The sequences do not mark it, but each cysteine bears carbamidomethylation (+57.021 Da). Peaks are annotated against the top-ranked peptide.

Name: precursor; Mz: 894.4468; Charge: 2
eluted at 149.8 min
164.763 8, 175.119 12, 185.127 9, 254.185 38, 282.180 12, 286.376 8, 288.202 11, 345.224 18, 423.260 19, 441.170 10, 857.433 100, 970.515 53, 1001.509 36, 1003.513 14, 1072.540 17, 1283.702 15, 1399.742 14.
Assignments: {"175.119": "y1", "288.202": "y2", "441.170": "b6-CH4SO", "857.433": "y7", "970.515": "y8", "1283.702": "y11"}
Ranked matches:
1. DGGGM(ox)ASLLLPEDVEIR 90%
Mods: oxidation on M5
Elemental formula: C75H126N20O28S
Monoisotopic mass: 1786.8771 Da
Intensity explained: 51%
Cleavages seen: 5 of 16
Source protein: Phosphoheptose isomerase (gmhA, Q9HVZ0)
Precursor neutral mass: 1786.879 Da
Order not shown by the fragments: D1-A6, S7-L9, P11-E15

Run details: This one is from Pseudomonas aeruginosa PAO1. Experimental condition: material: cells; medium: M9 minimal medium; time: 16 h (mid-log phase). enzyme=trypsin. Which instrument? Q Exactive.